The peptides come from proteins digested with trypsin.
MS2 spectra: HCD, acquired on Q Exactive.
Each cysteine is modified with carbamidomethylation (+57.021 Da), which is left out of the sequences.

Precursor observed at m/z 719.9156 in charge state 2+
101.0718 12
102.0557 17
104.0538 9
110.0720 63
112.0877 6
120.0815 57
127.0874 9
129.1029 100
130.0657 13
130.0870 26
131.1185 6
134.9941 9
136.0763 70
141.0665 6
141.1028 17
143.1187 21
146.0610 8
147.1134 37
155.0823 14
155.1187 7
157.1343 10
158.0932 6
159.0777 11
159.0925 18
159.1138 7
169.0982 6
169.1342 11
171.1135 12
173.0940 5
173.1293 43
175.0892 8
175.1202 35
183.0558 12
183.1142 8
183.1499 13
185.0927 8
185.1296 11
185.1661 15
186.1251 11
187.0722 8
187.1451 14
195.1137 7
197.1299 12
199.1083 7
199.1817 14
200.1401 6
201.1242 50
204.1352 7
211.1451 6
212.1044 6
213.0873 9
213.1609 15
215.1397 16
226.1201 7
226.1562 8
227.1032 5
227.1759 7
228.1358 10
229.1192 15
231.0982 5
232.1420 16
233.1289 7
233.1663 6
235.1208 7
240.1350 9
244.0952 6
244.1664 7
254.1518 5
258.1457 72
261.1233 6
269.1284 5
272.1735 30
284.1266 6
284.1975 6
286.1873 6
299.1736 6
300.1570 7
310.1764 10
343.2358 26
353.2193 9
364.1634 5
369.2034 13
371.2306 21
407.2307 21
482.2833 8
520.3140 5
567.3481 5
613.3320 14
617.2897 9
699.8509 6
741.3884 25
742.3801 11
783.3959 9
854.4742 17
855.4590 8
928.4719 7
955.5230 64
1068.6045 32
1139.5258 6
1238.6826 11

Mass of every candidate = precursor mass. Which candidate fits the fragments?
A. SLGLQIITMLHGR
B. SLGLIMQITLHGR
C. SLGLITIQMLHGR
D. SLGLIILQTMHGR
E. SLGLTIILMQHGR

C fits best. The number of matched b and y ions is 10 for A, 10 for B, 12 for C, 9 for D and 10 for E.

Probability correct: 99%
Explained peaks:
101.0718  immonium Q
104.0538  immonium M
110.0720  immonium H
112.0877  immonium R-NH3
158.0932  y1-NH3+
173.1293  a2+
175.1202  y1+
183.1142  b2-H2O+
201.1242  b2+
232.1420  y2+
240.1350  b3-H2O+
258.1457  b3+
284.1975  LGL internal
343.2358  a4+
353.2193  b4-H2O+
369.2034  y3+
371.2306  b4+
482.2833  y4+
567.3481  b6-H2O+
613.3320  y5+
741.3884  y6+
854.4742  y7+
955.5230  y8+
1068.6045  y9+